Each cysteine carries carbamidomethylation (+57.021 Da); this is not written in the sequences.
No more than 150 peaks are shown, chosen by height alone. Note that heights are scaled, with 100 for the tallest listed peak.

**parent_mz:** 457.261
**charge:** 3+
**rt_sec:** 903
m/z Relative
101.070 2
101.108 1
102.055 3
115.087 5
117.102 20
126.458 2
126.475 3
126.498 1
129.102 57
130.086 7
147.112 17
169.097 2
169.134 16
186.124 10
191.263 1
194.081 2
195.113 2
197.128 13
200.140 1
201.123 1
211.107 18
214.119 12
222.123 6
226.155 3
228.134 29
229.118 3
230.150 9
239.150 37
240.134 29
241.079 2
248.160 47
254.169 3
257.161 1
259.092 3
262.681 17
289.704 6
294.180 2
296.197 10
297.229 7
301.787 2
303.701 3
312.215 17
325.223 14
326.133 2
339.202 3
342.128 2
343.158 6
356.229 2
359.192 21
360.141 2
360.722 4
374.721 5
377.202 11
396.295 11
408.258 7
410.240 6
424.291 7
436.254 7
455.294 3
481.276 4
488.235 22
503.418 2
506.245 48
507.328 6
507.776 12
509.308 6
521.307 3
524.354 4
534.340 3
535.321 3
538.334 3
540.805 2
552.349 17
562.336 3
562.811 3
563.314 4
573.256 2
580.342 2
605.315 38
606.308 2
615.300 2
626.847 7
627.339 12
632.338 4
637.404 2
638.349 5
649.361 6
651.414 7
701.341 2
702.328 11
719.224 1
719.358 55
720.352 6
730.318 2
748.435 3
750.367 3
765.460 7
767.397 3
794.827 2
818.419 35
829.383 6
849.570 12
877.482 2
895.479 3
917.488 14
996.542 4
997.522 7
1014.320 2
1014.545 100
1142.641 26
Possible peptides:
1. VQKPVVNVEETK, 0.99
Formula: C60H104N16O20; Backbone bonds with an ion: 10 of 11; Order not shown by the fragments: V1-Q2
Assignments: 101.070 [imm. Q], 101.108 [imm. K], 102.055 [imm. E], 129.102 [y1-H2O], 130.086 [y1-NH3], 147.112 [y1], 169.134 [internal PV-CO], 186.124 [internal VN-CO], 197.128 [internal PV], 200.140 [a2], 201.123 [internal VE-CO], 211.107 [b2-NH3], 214.119 [internal VN], 226.155 [internal KP], 228.134 [b2], 229.118 [internal VE], 230.150 [y2-H2O], 241.079 [internal EE-H2O], 248.160 [y2], 257.161 [internal QK], 259.092 [internal EE], 296.197 [internal PVV], 325.223 [internal KPV], 339.202 [b3-NH3], 342.128 [internal EET-H2O], 343.158 [internal NVE], 356.229 [b3], 359.192 [y3-H2O], 360.141 [internal EET], 374.721 [b7-NH3^2+], 377.202 [y3], 410.240 [internal PVVN], 424.291 [internal KPVV], 436.254 [b4-NH3], 488.235 [y4-H2O], 506.245 [y4], 507.776 [y9^2+], 509.308 [internal PVVNV], 524.354 [a5], 534.340 [b5-H2O], 535.321 [b5-NH3], 552.349 [b5], 563.314 [y10-NH3^2+], 605.315 [y5], 626.847 [y11-H2O^2+], 627.339 [y11-NH3^2+], 638.349 [internal PVVNVE], 651.414 [b6], 701.341 [y6-H2O], 702.328 [y6-NH3], 719.358 [y6], 748.435 [b7-NH3], 765.460 [b7], 818.419 [y7], 917.488 [y8], 996.542 [y9-H2O], 997.522 [y9-NH3], 1014.545 [y9], 1142.641 [y10]

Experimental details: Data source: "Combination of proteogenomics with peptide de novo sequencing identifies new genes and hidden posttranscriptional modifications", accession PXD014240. The specimen is from Sordaria macrospora. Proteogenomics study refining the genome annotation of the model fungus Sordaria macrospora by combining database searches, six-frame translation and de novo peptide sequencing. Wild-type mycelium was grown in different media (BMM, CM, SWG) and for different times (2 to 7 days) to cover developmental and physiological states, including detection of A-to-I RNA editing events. Cleaved with trypsin.